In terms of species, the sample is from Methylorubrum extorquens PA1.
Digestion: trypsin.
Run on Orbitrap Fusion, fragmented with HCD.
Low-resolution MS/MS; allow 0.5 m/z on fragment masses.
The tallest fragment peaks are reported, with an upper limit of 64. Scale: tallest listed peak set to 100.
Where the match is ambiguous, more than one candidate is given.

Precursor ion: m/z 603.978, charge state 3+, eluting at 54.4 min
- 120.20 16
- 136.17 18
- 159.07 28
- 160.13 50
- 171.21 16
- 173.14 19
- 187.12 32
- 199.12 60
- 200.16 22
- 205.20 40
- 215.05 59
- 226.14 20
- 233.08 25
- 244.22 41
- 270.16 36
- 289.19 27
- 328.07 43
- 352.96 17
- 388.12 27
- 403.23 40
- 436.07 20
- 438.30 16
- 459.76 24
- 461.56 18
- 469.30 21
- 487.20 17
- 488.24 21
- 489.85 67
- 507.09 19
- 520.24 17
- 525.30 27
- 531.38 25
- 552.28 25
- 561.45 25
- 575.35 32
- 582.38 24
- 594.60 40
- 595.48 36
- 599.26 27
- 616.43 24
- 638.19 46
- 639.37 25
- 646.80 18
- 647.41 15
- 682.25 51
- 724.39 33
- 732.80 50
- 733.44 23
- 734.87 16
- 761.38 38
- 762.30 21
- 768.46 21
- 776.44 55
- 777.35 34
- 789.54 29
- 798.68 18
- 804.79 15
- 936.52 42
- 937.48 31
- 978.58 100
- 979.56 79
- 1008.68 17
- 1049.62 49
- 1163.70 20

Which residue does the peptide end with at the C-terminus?
That is arginine (R).

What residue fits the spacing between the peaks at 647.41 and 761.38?
Spacing 113.97 -> asparagine (N), residue mass 114.04.

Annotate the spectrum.
y3 403.23 | y6 768.46 | y8 978.58 | y8(2+) 489.85 | y9 1049.62 | y9(2+) 525.30 | y10 1163.70 | y10(2+) 582.38 | y11(2+) 646.80 | y12(2+) 682.25 | y13(2+) 732.80 | y14(2+) 789.54 | b2 233.08 | b6 647.41 | b7 761.38 | a2 205.20 | b7 isotope 762.30 | y8 isotope 979.56

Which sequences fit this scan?
MTLTAENAPLEHVVER
Assignment confidence: 99%

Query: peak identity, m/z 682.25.
The peak at m/z 682.25 is y12(2+): the last 12 residues (AENAPLEHVVER), charge 2+.